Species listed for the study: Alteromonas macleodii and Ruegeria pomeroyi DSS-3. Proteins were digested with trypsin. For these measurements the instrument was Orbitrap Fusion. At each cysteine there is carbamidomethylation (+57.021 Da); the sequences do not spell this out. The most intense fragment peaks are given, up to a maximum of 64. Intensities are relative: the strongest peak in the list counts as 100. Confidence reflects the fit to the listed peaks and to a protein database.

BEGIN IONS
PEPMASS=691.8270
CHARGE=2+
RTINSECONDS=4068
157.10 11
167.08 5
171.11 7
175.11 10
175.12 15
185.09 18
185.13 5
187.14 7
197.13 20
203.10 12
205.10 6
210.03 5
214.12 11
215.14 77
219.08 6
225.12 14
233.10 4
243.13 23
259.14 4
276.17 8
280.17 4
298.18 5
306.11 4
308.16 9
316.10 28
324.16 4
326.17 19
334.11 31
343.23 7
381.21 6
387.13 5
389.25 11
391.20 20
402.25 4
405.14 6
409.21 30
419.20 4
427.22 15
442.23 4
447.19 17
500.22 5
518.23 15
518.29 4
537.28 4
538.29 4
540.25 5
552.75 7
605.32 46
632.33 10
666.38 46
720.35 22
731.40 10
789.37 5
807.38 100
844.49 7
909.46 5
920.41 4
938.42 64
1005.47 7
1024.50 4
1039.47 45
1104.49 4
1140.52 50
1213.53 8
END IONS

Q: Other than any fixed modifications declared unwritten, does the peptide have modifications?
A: No, none to report.

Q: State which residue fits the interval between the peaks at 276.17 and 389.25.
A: The separation is 113.08, consistent with leucine or isoleucine (L/I) at residue mass 113.08.

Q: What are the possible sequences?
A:
1. ELTTMSDSELTR - confident, 99%

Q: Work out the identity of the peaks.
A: 807.38 y7 | 215.14 a2 | 938.42 y8 | 1140.52 y10 | 605.32 y5 | 1039.47 y9 | 334.11 internal-MSD | 316.10 internal-MSD-18 | 243.13 b2 | 720.35 y6 | 326.17 b3-18 | 185.09 internal-TT-18 | 175.12 y1 | 427.22 b4-18 | 225.12 b2-18 | 203.10 internal-TT | 389.25 y3 | 175.11 internal-TT-28 | 276.17 y2 | 205.10 internal-TM-28 | 219.08 internal-MS | 789.37 y7-18 | 233.10 internal-TM | 920.41 y8-18 | 259.14 y2-17 | 518.29 y4

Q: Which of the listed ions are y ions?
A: y1, y2, y3, y4, y5, y6, y7, y8, y9 and y10.

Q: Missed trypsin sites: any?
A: Count: 0.